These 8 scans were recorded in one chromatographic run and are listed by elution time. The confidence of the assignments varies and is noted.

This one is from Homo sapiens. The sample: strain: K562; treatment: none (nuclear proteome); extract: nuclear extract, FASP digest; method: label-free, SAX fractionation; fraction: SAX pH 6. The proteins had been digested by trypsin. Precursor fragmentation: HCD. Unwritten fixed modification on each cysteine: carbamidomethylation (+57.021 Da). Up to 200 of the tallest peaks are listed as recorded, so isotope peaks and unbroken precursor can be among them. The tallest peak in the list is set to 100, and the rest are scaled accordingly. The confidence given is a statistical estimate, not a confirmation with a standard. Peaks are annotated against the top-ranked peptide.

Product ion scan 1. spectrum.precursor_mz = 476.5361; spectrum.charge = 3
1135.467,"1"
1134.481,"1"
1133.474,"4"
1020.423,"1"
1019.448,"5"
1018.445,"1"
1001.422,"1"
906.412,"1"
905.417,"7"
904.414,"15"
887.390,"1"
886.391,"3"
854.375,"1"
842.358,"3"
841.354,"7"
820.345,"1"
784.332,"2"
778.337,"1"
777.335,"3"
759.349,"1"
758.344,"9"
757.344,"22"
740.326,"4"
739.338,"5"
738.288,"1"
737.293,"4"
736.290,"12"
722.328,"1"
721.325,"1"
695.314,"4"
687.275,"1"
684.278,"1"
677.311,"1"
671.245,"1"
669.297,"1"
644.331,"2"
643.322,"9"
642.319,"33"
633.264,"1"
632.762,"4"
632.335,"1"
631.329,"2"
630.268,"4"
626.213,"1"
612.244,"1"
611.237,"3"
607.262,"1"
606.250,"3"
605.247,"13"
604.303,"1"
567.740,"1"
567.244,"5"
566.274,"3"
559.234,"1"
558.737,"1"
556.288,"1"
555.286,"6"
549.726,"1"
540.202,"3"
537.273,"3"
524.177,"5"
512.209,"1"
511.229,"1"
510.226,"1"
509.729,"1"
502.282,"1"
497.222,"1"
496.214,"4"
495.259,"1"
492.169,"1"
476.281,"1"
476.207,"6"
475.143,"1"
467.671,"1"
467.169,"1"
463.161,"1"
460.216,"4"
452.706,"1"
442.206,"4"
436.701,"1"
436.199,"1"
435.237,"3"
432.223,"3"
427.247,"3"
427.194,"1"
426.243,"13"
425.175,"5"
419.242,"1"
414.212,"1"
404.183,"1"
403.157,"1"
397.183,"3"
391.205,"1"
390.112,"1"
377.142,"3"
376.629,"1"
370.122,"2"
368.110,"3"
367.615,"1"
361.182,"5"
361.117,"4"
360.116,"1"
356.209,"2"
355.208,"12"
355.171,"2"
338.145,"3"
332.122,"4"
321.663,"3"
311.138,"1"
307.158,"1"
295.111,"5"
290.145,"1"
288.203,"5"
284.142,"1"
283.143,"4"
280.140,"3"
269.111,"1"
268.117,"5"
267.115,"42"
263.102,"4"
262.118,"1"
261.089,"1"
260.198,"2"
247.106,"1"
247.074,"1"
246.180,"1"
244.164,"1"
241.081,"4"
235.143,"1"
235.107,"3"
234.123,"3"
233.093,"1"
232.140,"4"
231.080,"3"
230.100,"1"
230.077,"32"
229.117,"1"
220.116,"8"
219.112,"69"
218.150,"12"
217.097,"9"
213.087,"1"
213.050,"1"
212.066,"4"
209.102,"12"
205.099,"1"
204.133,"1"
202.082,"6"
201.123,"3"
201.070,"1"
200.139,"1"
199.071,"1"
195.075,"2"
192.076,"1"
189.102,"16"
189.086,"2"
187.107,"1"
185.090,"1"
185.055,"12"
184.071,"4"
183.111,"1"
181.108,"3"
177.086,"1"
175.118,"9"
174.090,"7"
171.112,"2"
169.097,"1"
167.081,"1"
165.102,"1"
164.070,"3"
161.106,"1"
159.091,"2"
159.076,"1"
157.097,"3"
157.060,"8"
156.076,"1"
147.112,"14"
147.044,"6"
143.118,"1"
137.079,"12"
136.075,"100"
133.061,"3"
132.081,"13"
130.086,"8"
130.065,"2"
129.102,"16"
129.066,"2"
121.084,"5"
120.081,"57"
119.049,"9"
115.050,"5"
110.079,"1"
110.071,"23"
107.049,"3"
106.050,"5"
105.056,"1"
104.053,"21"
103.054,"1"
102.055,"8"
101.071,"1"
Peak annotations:
mz,ion
136.075,immonium Y
120.081,immonium F
267.115,a2
642.319,y6
230.077,int NN[Deamidated]
110.071,immonium H
757.344,y7
104.053,immonium M
129.102,y1-H2O
904.414,y8
147.112,y1
426.243,y4
355.208,y3
209.102,int AH
137.079,immonium Y iso1
218.150,y2
758.344,y7 iso1
643.322,y6 iso1
130.086,y1-NH3
102.055,immonium E
905.417,y8 iso1
555.286,y5
202.082,int NN[Deamidated]-CO
739.338,y7-H2O
524.177,b4
425.175,int SEAH
567.244,y10 2+
268.117,a2 iso1
121.084,immonium F iso1
295.111,b2
1019.448,y9
361.117,int MNN[Deamidated]
632.762,y11 2+
1133.474,y10
263.102,int N[Deamidated]F
740.326,y7-NH3
280.140,int AHA
377.142,int NN[Deamidated]F
181.108,int AH-CO
235.107,int N[Deamidated]F-CO
321.663,y6 2+
231.080,int NN[Deamidated] iso1
338.145,int EAH
537.273,y5-H2O
201.123,y2-NH3
427.247,y4 iso1
356.209,y3 iso1
644.331,y6 iso2
510.226,y9 2+
759.349,y7 iso2
1001.422,y9-H2O
558.737,y10-NH3 2+
452.706,y8 2+
671.245,b5
1134.481,y10 iso1
559.234,y10-NH3 2+ iso1
633.264,y11 2+ iso1
492.169,int NN[Deamidated]FD
200.139,y2-H2O
556.288,y5 iso1
105.056,immonium M iso1
Peptide: YMNN[Deamidated]FDSEAHAK
Reliability: medium
Could also be: YMN[Deamidated]NFDSEAHAK (very low)

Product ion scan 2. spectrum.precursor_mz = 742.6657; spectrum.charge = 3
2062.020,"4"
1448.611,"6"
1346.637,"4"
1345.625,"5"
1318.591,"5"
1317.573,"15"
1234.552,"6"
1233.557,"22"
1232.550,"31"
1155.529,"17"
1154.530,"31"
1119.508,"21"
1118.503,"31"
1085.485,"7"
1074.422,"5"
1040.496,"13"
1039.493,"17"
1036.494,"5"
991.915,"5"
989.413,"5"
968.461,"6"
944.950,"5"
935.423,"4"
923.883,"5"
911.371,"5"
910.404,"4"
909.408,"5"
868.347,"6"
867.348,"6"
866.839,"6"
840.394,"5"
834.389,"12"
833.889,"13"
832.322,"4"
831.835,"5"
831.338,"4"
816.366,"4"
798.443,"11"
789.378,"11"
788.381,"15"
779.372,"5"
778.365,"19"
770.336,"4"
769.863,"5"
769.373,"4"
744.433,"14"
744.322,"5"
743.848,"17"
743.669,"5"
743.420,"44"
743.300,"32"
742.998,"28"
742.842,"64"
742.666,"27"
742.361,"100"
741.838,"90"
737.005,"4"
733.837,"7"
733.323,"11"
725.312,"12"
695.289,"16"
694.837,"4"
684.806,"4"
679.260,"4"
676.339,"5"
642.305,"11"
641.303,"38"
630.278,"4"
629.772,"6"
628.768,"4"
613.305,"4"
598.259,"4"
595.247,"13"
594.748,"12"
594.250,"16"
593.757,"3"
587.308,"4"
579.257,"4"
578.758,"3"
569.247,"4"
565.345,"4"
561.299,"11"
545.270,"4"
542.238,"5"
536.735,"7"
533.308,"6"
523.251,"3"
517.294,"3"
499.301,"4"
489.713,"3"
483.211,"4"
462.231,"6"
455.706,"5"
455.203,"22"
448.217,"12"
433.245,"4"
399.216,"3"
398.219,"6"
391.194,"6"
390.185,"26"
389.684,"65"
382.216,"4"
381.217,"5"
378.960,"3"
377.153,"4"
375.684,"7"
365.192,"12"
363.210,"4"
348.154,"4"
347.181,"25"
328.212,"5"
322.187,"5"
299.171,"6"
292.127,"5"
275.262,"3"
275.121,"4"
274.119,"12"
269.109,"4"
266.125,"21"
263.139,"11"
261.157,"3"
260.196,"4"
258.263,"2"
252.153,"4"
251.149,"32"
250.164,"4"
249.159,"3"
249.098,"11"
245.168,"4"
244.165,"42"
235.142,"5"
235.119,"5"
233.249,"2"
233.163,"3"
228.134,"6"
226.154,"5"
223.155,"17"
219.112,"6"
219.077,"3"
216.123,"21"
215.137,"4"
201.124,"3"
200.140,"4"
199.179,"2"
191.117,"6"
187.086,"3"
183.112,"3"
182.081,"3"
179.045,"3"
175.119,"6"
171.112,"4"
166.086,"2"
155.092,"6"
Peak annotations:
mz,ion
389.684,b6 2+
244.165,y2
641.303,b5
251.149,int LH
1154.530,y10
742.998,precursor 3+ iso1
742.666,precursor 3+
390.185,b6 2+ iso1
455.203,b7 2+
266.125,b2
778.365,b6
1155.529,y10 iso1
223.155,int LH-CO
1039.493,y9
594.250,b9 2+
1317.573,y11
833.889,y14-H2O 2+
595.247,b9 2+ iso2
1040.496,y9 iso1
834.389,y14-H2O 2+ iso1
594.748,b9 2+ iso1
642.305,b5 iso1
249.098,b2-NH3
536.735,b8 2+
1448.611,y12
867.348,b14 2+ iso1
191.117,y3 2+
866.839,b14 2+
629.772,b10 2+
968.461,y8
909.408,b7
381.217,y3
226.154,y2-H2O
831.835,b13 2+ iso1
840.394,y7
542.238,b4
779.372,b6 iso1
322.187,int ALH
235.119,int HP
455.706,b7 2+ iso1
991.915,b16 2+
684.806,b11-H2O 2+
252.153,int LH iso1
565.345,y5
831.338,b13 2+
910.404,b7 iso1
377.153,b3-H2O
245.168,y2 iso1
613.305,a5
269.109,int HM
569.247,y10-NH3 2+
737.005,precursor-NH3 3+
630.278,b10 2+ iso1
Peptide: HQEFVHMYN[Deamidated]AQCDALHPK
Reliability: high
Could also be: nothing close

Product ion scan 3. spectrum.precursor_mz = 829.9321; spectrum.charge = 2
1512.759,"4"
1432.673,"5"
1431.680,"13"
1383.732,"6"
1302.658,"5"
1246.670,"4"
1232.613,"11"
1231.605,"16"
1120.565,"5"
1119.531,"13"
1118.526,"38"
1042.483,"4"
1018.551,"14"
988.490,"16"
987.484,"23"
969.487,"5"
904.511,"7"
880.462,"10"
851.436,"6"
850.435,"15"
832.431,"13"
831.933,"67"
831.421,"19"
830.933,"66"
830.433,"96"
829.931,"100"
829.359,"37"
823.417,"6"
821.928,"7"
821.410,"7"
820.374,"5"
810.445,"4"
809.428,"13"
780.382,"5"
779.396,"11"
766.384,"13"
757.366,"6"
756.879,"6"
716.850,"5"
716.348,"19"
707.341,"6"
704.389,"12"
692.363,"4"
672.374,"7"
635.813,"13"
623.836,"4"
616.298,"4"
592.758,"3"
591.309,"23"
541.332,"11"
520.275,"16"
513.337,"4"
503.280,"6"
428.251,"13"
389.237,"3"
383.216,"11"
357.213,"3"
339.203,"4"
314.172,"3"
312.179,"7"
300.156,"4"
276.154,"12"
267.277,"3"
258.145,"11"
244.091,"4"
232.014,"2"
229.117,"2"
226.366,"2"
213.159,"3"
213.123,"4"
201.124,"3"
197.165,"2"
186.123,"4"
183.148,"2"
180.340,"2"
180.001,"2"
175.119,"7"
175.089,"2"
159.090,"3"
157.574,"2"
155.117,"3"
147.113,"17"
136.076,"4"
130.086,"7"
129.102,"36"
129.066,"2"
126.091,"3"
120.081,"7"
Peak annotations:
mz,ion
829.931,precursor 2+
830.433,precursor 2+ iso1
830.933,precursor 2+ iso2
1118.526,y9
129.102,y1-H2O
987.484,y8
716.348,y12 2+
147.113,y1
988.490,y8 iso1
1231.605,y10
850.435,y7
1431.680,y12
428.251,b4
1119.531,y9 iso1
635.813,b11 2+
809.428,b7
276.154,y2
541.332,b5
779.396,y6
258.145,y2-H2O
1232.613,y10 iso1
880.462,b8
672.374,b6
821.410,precursor-NH3 2+
120.081,immonium F
130.086,y1-NH3
707.341,y12-H2O 2+
1383.732,b12
757.366,y13-NH3 2+
756.879,b13 2+
503.280,y4
851.436,y7 iso1
1302.658,y11
716.850,y12 2+ iso1
1432.673,y12 iso1
969.487,y8-H2O
1512.759,b13
692.363,b12 2+
300.156,int VEA
513.337,a5
616.298,y10 2+
339.203,b3-H2O
244.091,int EN
357.213,b3
201.124,int VE-CO
314.172,int EAI
389.237,y3
229.117,int VE
Peptide: KVEAIMHAFENLEK
Reliability: high
Could also be: nothing close

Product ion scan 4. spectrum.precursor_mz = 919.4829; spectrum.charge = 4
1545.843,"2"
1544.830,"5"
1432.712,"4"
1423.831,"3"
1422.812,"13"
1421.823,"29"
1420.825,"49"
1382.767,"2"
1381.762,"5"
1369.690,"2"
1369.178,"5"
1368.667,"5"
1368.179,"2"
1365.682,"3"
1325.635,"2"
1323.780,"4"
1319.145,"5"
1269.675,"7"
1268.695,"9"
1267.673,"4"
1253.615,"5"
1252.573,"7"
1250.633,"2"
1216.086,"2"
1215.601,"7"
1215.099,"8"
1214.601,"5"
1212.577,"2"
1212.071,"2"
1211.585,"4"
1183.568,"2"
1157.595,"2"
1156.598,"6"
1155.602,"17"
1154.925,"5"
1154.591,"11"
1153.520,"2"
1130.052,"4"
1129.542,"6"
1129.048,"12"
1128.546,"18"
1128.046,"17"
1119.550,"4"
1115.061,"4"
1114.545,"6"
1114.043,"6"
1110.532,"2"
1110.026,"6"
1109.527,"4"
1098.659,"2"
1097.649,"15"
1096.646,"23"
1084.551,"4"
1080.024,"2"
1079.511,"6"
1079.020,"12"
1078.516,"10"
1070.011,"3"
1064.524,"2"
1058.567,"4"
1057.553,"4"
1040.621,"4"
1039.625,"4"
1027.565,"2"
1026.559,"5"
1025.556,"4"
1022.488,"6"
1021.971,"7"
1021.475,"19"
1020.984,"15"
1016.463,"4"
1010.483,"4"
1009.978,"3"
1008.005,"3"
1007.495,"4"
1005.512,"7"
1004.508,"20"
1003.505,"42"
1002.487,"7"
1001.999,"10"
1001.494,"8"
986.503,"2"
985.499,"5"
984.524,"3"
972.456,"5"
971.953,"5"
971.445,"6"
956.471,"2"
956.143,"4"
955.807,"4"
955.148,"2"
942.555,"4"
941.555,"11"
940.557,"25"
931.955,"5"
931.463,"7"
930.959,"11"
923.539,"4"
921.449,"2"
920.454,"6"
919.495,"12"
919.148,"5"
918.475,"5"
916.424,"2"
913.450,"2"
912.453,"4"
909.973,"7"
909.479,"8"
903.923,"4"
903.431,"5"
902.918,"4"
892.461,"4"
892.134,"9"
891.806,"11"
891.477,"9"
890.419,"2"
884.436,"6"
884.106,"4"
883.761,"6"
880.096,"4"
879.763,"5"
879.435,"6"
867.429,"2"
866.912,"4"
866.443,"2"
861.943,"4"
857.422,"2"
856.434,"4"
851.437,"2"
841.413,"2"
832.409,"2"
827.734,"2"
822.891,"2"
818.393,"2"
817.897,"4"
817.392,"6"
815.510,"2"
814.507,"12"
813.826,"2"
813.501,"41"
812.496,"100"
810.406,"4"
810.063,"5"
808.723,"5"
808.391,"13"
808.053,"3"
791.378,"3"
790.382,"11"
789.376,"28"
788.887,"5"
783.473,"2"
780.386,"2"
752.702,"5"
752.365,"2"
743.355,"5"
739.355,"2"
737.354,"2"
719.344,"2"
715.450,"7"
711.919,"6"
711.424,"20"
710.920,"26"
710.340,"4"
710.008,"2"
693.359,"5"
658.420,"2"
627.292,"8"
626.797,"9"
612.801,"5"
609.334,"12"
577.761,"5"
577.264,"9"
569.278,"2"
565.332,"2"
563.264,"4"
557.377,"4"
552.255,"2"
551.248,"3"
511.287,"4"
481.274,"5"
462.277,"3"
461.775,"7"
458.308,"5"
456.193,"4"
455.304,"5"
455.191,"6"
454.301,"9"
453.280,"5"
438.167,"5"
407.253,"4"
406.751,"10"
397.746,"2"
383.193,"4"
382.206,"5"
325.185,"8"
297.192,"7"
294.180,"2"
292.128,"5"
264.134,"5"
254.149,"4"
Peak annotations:
mz,ion
812.496,y8
1420.825,y15
1003.505,b9
813.501,y8 iso1
1421.823,y15 iso1
710.920,y15 2+
940.557,y9
1096.646,y11
711.424,y15 2+ iso1
1004.508,b9 iso1
1128.546,b19 2+ iso1
1128.046,b19 2+
1097.649,y11 iso1
808.391,b21 3+
1079.020,b18 2+ iso1
1129.048,b19 2+ iso2
814.507,y8 iso2
891.806,y25 3+ iso1
941.555,y9 iso1
406.751,y8 2+
1078.516,b18 2+
892.134,y25 3+ iso2
891.477,y25 3+
325.185,int VQP
461.775,y9-H2O 2+
715.450,y7
1005.512,b9 iso2
1129.542,b19 2+ iso3
879.435,b24 3+
458.308,y4
808.723,b21 3+ iso1
985.499,b9-H2O
382.206,int GVQP
481.274,int PAGVGV
743.355,b13-H2O 2+
879.763,b24 3+ iso1
1039.625,y10
407.253,y8 2+ iso1
1010.483,b17 2+ iso1
923.539,y9-NH3
912.453,b25 3+
892.461,y25 3+ iso3
511.287,int PIGDK
383.193,int PIGD
1119.550,b19-NH3 2+
1323.780,y14
1040.621,y10 iso1
557.377,y5
880.096,b24 3+ iso2
942.555,y9 iso2
1070.011,b18-NH3 2+
462.277,y9-H2O 2+ iso1
1009.978,b17 2+
955.148,b26 3+
719.344,b18 3+
1368.179,b25 2+
397.746,y8-H2O 2+
294.180,b3-H2O
752.365,b13 2+
1098.659,y11 iso2
815.510,y8 iso3
658.420,y6
986.503,b9-H2O iso1
Peptide: LTPIGDKYDPHEHELICHVPAGVGVQPGTVALVR
Reliability: fairly high
Could also be: nothing close
Likely also present: QYYLLEDQTVQPLPK (2+, m/z 917.98): b2 292.128, y4 454.301, b3 455.191, b6 810.406, y9 1025.556

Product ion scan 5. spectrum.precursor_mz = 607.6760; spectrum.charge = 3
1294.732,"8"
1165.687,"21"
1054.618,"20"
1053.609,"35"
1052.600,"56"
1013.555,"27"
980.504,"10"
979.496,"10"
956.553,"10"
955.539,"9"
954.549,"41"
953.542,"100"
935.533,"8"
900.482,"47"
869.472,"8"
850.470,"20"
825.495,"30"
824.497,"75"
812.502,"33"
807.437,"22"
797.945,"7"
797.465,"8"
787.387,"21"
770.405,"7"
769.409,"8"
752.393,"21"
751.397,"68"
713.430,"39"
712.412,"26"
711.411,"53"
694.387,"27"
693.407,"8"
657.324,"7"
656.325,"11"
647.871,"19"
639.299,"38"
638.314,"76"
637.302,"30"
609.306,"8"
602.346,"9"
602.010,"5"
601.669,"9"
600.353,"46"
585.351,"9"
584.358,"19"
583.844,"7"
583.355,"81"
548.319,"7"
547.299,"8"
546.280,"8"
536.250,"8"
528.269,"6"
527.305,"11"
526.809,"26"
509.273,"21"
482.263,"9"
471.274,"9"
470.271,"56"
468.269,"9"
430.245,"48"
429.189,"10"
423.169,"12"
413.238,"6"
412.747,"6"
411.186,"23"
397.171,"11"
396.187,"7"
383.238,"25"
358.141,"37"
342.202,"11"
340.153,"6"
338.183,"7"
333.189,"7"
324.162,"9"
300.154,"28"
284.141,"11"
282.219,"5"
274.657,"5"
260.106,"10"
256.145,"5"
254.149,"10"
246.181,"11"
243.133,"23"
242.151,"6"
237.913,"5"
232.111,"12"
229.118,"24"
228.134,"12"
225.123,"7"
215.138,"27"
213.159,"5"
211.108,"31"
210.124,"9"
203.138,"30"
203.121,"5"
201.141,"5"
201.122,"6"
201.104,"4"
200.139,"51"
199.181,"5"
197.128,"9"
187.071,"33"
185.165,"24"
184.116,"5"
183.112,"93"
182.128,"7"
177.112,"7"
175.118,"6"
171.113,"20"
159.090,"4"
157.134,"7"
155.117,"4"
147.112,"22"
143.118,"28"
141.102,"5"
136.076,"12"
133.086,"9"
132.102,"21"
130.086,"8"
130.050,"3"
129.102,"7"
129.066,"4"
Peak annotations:
mz,ion
953.542,y8
183.112,int LS-H2O
583.355,y5
638.314,b6-H2O
824.497,y7
751.397,b7-H2O
1052.600,y9
470.271,y4
711.411,y6
200.139,a2
954.549,y8 iso1
639.299,b6-NH3
1053.609,y9 iso1
187.071,int EG
211.108,b2-NH3
825.495,y7 iso1
300.154,int EGI
143.118,int GI-CO
694.387,y6-NH3
215.138,int IE-CO
526.809,y9 2+
712.412,y6 iso1
383.238,y3
229.118,int VE
185.165,int IV-CO
243.133,int IE
147.112,y1
1165.687,y10
509.273,b5-H2O
171.113,int GI
1054.618,y9 iso2
850.470,b8-H2O
584.358,y5 iso1
647.871,y11 2+
228.134,b2
246.181,y2
342.202,int EIV
656.325,b6
397.171,b4-NH3
980.504,b9-H2O iso1
979.496,b9-H2O
210.124,b2-H2O
601.669,precursor-H2O 3+
468.269,y8-H2O 2+
471.274,y4 iso1
693.407,y6-H2O
130.086,y1-NH3
1294.732,y11
935.533,y8-H2O
769.409,b7
770.405,b7 iso1
657.324,b6 iso1
338.183,int LSH
129.102,y1-H2O
396.187,b4-H2O
225.123,int IE-H2O
201.122,int LS
413.238,int GIEI
340.153,b3-NH3
242.151,int LQ
412.747,y7 2+
213.159,int IV
184.116,int LS-H2O iso1
201.141,a2 iso1
Peptide: QVEGIEIVELQLSHVK
Reliability: high
Could also be: nothing close

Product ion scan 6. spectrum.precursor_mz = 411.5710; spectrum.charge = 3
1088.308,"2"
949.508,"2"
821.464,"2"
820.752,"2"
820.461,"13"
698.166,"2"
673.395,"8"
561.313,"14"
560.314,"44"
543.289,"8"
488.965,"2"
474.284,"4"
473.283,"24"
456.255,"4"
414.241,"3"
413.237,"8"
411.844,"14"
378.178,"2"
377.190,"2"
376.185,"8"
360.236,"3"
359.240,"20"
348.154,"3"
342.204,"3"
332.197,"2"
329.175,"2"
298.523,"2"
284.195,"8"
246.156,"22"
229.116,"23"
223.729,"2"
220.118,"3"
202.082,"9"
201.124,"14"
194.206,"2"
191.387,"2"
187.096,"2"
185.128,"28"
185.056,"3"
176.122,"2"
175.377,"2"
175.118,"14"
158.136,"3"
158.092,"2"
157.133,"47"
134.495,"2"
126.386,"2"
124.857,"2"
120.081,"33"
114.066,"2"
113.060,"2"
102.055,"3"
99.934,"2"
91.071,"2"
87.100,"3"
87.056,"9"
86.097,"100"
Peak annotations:
mz,ion
86.097,immonium L/I
157.133,a2
560.314,b5
120.081,immonium F
185.128,b2
473.283,y4
229.116,int VE
246.156,y2
359.240,y3
201.124,int LS
175.118,y1
561.313,b5 iso1
820.461,y7
202.082,int SN
87.056,immonium N
543.289,y5-NH3
673.395,b6
376.185,int VEF
284.195,b3
413.237,b4
456.255,y4-NH3
474.284,y4 iso1
158.136,a2 iso1
102.055,immonium E
342.204,int IVE
414.241,b4 iso1
87.100,immonium L/I iso1
158.092,y1-NH3
949.508,y8
821.464,y7 iso1
377.190,int VEF iso1
176.122,y1 iso1
Peptide: AIVEFLSNLAR
Reliability: high
Could also be: nothing close

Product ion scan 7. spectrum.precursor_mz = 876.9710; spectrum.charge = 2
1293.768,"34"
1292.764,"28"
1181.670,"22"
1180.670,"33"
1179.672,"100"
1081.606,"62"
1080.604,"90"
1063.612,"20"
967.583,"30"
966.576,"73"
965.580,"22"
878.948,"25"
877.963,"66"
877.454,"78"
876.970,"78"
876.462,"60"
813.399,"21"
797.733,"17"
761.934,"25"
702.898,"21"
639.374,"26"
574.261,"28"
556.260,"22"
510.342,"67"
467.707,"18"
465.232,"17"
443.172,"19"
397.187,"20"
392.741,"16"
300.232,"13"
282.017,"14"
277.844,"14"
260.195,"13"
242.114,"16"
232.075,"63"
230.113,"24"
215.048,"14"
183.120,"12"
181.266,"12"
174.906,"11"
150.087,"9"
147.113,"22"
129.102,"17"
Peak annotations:
mz,ion
1179.672,y10
1080.604,y9
876.970,precursor 2+
510.342,y4
232.075,b2
1081.606,y9 iso1
1293.768,y11 iso1
1180.670,y10 iso1
574.261,b5
1292.764,y11
639.374,y5
230.113,int TQ
965.580,y8
147.113,y1
556.260,b5-H2O
1181.670,y10 iso2
443.172,b4-H2O
129.102,y1-H2O
260.195,y2
Peptide: ACTQLVDNLVEHILK
Reliability: high
Could also be: nothing close

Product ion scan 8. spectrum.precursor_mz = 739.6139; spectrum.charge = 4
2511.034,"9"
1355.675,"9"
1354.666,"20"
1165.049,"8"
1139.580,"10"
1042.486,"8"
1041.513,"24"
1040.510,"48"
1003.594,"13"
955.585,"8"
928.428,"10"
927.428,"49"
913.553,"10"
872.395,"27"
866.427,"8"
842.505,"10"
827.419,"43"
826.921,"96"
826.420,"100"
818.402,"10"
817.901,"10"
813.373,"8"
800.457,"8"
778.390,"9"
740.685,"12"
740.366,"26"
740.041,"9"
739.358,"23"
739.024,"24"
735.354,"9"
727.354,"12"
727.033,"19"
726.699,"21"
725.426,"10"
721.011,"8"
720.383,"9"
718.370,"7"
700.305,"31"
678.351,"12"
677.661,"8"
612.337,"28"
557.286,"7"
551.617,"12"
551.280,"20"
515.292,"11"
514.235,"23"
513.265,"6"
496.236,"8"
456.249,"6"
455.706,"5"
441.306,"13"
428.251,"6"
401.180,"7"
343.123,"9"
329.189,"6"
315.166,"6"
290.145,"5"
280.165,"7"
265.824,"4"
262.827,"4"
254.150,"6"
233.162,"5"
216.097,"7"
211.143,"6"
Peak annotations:
mz,ion
826.420,y15 2+
826.921,y15 2+ iso1
927.428,y8
1040.510,y9
827.419,y15 2+ iso2
700.305,y6
612.337,int PSITNV
1041.513,y9 iso1
514.235,y4
1354.666,y12
551.280,y15 3+
551.617,y15 3+ iso1
928.428,y8 iso1
1139.580,y10
818.402,y15-NH3 2+ iso1
817.901,y15-NH3 2+
735.354,precursor-NH3 4+
1355.675,y12 iso1
813.373,y7
557.286,b6
216.097,int TN
211.143,int PI
315.166,int TNV
428.251,a5
456.249,b5
513.265,int PSITN
290.145,y2
455.706,y8-NH3 2+
Peptide: STPIGTSCQGAMLPSITNVINLADSHDR
Reliability: fairly high
Could also be: nothing close